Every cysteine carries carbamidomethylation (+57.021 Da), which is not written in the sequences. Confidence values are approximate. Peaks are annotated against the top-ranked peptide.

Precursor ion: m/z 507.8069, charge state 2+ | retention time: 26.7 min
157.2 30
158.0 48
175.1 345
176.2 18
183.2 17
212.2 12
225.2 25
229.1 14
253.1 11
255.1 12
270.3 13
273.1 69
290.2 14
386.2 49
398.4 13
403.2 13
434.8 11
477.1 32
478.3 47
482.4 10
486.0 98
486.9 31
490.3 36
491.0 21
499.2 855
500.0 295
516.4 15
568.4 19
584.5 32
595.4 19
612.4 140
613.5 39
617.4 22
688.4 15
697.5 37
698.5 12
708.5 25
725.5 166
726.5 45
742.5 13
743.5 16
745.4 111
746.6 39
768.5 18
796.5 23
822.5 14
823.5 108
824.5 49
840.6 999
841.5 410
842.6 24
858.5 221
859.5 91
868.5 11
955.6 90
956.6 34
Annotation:
- y1, 175.1
- y3, 403.2
- y5, 617.4
- y7, 745.4
- y8, 858.5
- b6, 612.4
- b7, 725.5
- b8, 840.6
- y1-H2O, 157.2
- y1-NH3, 158.0
- y2-NH3, 273.1
- y3-NH3, 386.2
- b7-NH3, 708.5
- b8-NH3, 823.5
- a6, 584.5
- a7, 697.5
- b6 isotope, 613.5
- b7 isotope, 726.5
- y7 isotope, 746.6
- b8-NH3 isotope, 824.5
- b8 isotope, 841.5
- y8 isotope, 859.5
Peptide: RLGATILDR
P(correct): 0.99
Molecular formula: C43H79N15O13 | Calculated monoisotopic mass: 1013.5982 Da | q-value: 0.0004 | Measured neutral mass: 1013.599 Da | Stretches of unproven order: G3-A4, T5-I6

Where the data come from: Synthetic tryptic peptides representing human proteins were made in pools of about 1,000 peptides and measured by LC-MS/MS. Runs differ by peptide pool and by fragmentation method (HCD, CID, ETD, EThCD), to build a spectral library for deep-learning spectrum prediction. Sample conditions: run type: standard; material: synthetic tryptic peptide pool. Fragmentation was carried out by CID, with Orbitrap Fusion ETD as the instrument. MS2 resolution: low (0.5 m/z tolerance). Source: synthetic peptides.